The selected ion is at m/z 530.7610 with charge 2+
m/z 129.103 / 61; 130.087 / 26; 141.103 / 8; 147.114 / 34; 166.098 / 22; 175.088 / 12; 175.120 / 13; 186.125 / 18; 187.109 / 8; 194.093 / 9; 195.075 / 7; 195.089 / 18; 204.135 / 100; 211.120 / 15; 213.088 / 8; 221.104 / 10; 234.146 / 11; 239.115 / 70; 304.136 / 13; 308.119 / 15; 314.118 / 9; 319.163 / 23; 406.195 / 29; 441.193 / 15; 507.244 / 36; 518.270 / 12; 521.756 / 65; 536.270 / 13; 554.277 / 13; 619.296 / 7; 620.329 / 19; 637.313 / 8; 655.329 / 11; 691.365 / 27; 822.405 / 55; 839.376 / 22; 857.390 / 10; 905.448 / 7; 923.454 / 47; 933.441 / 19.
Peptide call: HTMALTSDGK
ID confidence: very high, 99%
PTMs: none
Precursor error: +5.2 ppm
Share of listed intensity explained: 81%
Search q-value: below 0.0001
Protein's organism: Arabidopsis thaliana
Neutral mass: 1059.507 Da
Labelled peaks: 204.135 (y2), 239.115 (b2), 521.756 (p-H2O++), 129.103 (y1-H2O), 822.405 (y8), 923.454 (y9), 507.244 (y5), 147.114 (y1), 406.195 (y4), 691.365 (y7), 130.087 (y1-NH3), 319.163 (y3), 839.376 (b8-H2O), 620.329 (y6), 186.125 (y2-H2O), 211.120 (a2), 441.193 (b4), 554.277 (b5), 536.270 (b5-H2O), 304.136 (int TMA), 655.329 (b6), 857.390 (b8), 221.104 (b2-H2O), 637.313 (b6-H2O), 187.109 (y2-NH3), 905.448 (y9-H2O)

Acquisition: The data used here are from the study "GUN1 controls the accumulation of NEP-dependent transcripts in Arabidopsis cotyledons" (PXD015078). The sample is from Arabidopsis thaliana. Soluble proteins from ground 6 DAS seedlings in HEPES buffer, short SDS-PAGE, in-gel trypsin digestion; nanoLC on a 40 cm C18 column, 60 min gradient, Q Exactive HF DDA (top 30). Sample conditions: strain: Col-0; genotype: wild type; material: seedlings (cotyledons); treatment: lincomycin; time: 6 days after sowing; extract: soluble protein fraction. Proteolysis was carried out with trypsin.